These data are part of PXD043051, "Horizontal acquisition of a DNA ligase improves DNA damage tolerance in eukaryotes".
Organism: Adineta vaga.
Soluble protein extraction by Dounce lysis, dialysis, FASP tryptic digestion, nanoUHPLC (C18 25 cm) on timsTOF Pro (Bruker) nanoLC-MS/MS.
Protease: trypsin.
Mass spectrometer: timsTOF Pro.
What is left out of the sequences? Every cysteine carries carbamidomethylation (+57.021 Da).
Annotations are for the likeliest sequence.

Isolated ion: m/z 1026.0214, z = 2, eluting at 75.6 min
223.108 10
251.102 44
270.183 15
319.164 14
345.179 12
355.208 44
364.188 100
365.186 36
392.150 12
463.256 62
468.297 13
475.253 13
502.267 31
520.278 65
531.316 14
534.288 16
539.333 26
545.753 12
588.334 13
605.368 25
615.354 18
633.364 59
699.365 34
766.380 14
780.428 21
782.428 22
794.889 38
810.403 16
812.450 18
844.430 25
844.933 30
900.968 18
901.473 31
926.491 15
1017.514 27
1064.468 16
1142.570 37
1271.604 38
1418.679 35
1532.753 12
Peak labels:
355.208 y3 +HAK
468.297 y4 +I
539.333 y5 +A
699.365 y6 +C
812.450 y7 +L
926.491 y8 +N
1142.570 y10 +DT
1271.604 y11 +E
1418.679 y12 +F
766.380 y13²⁺ +L
794.889 y14²⁺ +G
844.430 y15²⁺ +V
900.968 y16²⁺ +L
251.102 b2 +SY
364.188 b3 +L
463.256 b4 +V
520.278 b5 +G
633.364 b6 +L
780.428 b7 +F
502.267 b5-H2O
615.354 b6-H2O
223.108 a2
605.368 a6
1017.514 prec-NH3²⁺
270.183 internal-LVG
844.933 y15²⁺ iso1
901.473 y16²⁺ iso1
Possible identities:
* SYLVGLFEDTNLCAIHAK	secure
Mods: only the fixed ones
Formula: C92H143N23O28S
Calculated monoisotopic mass: 2050.0194 Da
Error: +4.3 ppm
Matched intensity: 81%
Bond coverage: 13 of 17
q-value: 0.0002
Neutral mass: 2050.028 Da
Cleavage: one end was not made by the enzyme
Order not fixed by the main ion series: S1-Y2, D9-T10, H16-K18